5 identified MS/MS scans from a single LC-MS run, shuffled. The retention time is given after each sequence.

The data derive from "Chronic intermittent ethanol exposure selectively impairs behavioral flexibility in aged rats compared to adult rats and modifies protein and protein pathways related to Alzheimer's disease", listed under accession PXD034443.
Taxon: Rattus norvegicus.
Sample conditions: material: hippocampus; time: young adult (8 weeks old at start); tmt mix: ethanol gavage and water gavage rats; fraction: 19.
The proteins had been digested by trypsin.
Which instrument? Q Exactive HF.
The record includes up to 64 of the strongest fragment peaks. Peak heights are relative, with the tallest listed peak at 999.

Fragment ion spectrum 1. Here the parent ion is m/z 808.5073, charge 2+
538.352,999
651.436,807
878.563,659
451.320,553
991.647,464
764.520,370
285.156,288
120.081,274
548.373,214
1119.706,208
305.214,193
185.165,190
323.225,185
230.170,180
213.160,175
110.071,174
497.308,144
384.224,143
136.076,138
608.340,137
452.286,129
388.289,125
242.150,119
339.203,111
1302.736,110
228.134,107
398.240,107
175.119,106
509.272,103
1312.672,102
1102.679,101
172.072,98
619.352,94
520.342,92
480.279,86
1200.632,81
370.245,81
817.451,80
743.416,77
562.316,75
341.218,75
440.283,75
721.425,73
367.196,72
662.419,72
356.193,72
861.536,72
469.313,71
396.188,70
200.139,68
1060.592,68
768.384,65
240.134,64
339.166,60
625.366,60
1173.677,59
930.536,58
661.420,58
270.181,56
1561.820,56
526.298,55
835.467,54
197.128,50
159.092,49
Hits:
1. VLGNLQLNLLSK(tmtpro) (prob. 99%)
Ions assigned: {"172.072": "GN internal", "185.165": "a2", "200.139": "NL-CO internal", "213.160": "b2", "228.134": "NL internal", "242.150": "LQ internal", "270.181": "b3", "285.156": "LGN internal", "305.214": "intact tag", "341.218": "LNL internal", "356.193": "NLQ internal", "367.196": "b4-NH3", "384.224": "b4", "398.240": "LGNL internal", "451.320": "y1", "469.313": "a5", "480.279": "b5-NH3", "497.308": "b5", "520.342": "y2-H2O", "538.352": "y2", "608.340": "b6-NH3", "625.366": "b6", "651.436": "y3", "721.425": "b7-NH3", "764.520": "y4", "835.467": "b8-NH3", "861.536": "y5-NH3", "878.563": "y5", "991.647": "y6", "1102.679": "y7-NH3", "1119.706": "y7"}
RT (min): 84.3

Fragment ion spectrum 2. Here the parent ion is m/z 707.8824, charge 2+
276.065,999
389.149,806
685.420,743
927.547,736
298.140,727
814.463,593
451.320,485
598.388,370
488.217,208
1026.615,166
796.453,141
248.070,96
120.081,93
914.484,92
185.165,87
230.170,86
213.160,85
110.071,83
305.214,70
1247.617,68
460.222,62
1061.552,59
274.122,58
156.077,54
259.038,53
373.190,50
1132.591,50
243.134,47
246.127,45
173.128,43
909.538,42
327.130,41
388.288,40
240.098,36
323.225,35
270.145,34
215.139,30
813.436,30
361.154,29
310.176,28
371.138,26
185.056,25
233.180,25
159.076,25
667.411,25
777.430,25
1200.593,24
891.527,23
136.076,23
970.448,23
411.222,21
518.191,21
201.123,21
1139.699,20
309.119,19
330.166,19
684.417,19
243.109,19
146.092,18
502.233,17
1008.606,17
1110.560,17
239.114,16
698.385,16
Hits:
1. DC(cam)LVLESFK(tmtpro) (prob. 99%)
Ions assigned: {"120.081": "F immonium", "185.165": "LV-CO internal", "213.160": "LV internal", "215.139": "LE-CO internal", "243.134": "LE internal", "246.127": "C(cam)L-CO internal", "248.070": "a2", "274.122": "C(cam)L internal", "276.065": "b2", "305.214": "intact tag", "330.166": "LES internal", "361.154": "a3", "371.138": "b3-H2O", "373.190": "C(cam)LV internal", "389.149": "b3", "451.320": "y1", "460.222": "a4", "488.217": "b4", "598.388": "y2", "667.411": "y3-H2O", "685.420": "y3", "796.453": "y4-H2O", "814.463": "y4", "909.538": "y5-H2O", "927.547": "y5", "1008.606": "y6-H2O", "1026.615": "y6", "1139.699": "y7"}
RT (min): 75.9

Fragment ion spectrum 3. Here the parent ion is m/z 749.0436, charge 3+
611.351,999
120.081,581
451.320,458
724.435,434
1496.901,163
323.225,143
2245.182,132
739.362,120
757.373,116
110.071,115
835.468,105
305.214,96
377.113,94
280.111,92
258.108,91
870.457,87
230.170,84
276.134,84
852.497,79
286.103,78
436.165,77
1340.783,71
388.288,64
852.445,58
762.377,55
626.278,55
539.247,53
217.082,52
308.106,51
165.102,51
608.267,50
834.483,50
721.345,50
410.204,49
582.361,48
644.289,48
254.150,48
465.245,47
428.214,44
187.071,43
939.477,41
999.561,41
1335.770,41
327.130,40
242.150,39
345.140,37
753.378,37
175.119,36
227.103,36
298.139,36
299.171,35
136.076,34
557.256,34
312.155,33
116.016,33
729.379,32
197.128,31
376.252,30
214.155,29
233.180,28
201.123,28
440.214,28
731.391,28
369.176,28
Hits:
1. EGIQESLISEC(cam)FQIC(cam)K(tmtpro) (prob. 99%)
Ions assigned: {"120.081": "F immonium", "187.071": "b2", "201.123": "SL internal", "214.155": "IQ-CO internal", "217.082": "ES internal", "242.150": "IQ internal", "258.108": "QE internal", "276.134": "FQ internal", "280.111": "C(cam)F-CO internal", "299.171": "GIQ internal", "305.214": "intact tag", "308.106": "C(cam)F internal", "327.130": "QES-H2O internal", "345.140": "QES internal", "377.113": "SEC(cam) internal", "410.204": "b4-H2O", "428.214": "b4", "436.165": "C(cam)FQ internal", "451.320": "y1", "539.247": "b5-H2O", "557.256": "b5", "611.351": "y2", "626.278": "b6-H2O", "644.289": "b6", "724.435": "y3", "729.379": "a7", "739.362": "b7-H2O", "757.373": "b7", "834.483": "y4-H2O", "835.468": "y4-NH3", "852.445": "b8-H2O", "852.497": "y4", "870.457": "b8", "939.477": "b9-H2O", "999.561": "y5"}
RT (min): 82.8

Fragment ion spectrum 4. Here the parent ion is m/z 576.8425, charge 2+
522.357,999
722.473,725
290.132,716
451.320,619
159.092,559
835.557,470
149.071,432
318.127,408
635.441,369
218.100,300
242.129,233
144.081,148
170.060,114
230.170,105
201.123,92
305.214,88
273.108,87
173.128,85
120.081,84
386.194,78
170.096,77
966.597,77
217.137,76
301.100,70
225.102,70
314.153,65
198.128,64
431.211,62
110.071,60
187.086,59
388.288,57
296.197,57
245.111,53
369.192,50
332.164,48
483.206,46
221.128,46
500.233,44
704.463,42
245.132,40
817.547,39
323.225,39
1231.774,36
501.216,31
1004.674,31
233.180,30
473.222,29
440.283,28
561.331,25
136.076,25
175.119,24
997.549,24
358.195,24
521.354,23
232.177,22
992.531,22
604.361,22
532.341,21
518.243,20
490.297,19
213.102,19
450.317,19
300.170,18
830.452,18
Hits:
1. WMLSLAK(tmtpro) (prob. 99%)
Ions assigned: {"159.092": "W immonium", "173.128": "LS-CO internal", "201.123": "LS internal", "217.137": "ML-CO internal", "245.132": "ML internal", "290.132": "a2", "305.214": "intact tag", "314.153": "MLS-H2O internal", "318.127": "b2", "332.164": "MLS internal", "431.211": "b3", "451.320": "y1", "500.233": "b4-H2O", "518.243": "b4", "522.357": "y2", "635.441": "y3", "704.463": "y4-H2O", "722.473": "y4", "817.547": "y5-H2O", "835.557": "y5", "966.597": "y6"}
RT (min): 72.8

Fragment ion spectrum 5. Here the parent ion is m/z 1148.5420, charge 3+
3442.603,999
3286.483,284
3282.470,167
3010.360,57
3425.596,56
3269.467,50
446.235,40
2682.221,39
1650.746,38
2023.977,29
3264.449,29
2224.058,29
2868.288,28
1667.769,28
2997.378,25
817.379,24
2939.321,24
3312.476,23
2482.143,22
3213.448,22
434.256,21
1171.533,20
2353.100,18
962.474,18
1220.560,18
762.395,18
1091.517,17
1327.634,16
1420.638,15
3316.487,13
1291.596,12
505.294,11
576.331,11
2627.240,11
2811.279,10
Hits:
1. (tmtpro)-EAAGEAEEEAELGSVPGGERPAGEGQGEPSSR (prob. 99%)
Ions assigned: {"434.256": "b1", "446.235": "y4", "505.294": "b2", "576.331": "b3", "762.395": "b5", "817.379": "y8", "962.474": "b7", "1091.517": "b8", "1171.533": "y12", "1220.560": "b9", "1291.596": "b10", "1327.634": "y13", "1420.638": "b11", "1650.746": "y17-NH3", "1667.769": "y17", "2023.977": "y21", "2224.058": "y23", "2353.100": "y24", "2482.143": "y25", "2627.240": "b24", "2682.221": "y27", "2811.279": "y28", "2868.288": "y29", "2939.321": "y30", "3010.360": "y31"}
RT (min): 46.2